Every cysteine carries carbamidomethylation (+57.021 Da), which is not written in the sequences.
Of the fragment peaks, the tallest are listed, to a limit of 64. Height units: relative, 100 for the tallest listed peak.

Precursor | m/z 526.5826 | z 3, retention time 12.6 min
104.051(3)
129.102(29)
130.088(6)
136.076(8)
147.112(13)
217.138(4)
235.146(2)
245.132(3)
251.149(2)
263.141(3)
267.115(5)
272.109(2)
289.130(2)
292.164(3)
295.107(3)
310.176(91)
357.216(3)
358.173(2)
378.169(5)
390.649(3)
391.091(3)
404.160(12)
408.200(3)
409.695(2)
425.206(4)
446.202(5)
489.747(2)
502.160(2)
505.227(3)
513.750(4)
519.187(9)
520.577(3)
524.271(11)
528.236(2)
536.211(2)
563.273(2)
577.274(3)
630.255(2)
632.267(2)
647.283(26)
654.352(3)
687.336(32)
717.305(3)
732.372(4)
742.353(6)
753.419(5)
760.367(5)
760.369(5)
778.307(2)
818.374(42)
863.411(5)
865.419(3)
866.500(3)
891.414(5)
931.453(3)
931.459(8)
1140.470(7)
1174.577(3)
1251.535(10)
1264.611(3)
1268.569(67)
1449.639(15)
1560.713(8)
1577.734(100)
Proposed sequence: KCDDKIMYVDYK (firm)
PTMs: only the fixed ones | Molecular formula: C69H108N16O22S2 | Theoretical neutral mass: 1576.7266 Da | Precursor mass error: -0.4 ppm | Matched intensity: 87% | Bond coverage: 11 of 11 | Observed mass: 1576.726 Da | Order taken from the database: none
Peak labels: 104.051 is imm(M) | 129.102 is y1-H2O | 130.088 is y1-NH3 | 136.076 is imm(Y) | 147.112 is y1 | 217.138 is internal IM-CO | 235.146 is internal YV-CO | 245.132 is internal IM | 263.141 is internal YV | 272.109 is b2-NH3 | 289.130 is b2 | 292.164 is y2-H2O | 310.176 is y2 | 357.216 is internal DKI | 391.091 is internal CDD | 404.160 is b3 | 409.695 is y6++ | 425.206 is y3 | 446.202 is b7++ | 502.160 is b4-NH3 | 519.187 is b4 | 520.577 is precursor-H2O+++ | 524.271 is y4 | 577.274 is b9++ | 630.255 is b5-NH3 | 647.283 is b5 | 687.336 is y5 | 732.372 is a6 | 742.353 is b6-H2O | 760.367 is b6 | 818.374 is y6 | 863.411 is a7 | 891.414 is b7 | 931.459 is y7 | 1174.577 is y9 | 1251.535 is b10-NH3 | 1268.569 is b10 | 1449.639 is y11 | 1577.734 is precursor

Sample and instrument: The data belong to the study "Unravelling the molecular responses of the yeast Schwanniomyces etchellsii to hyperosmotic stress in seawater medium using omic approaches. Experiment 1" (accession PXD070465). Sample conditions: organism: Schwanniomyces etchellsii; strain: CECT 11406; material: yeast cells. The sample was digested using trypsin. Spectrometer: TripleTOF 6600+.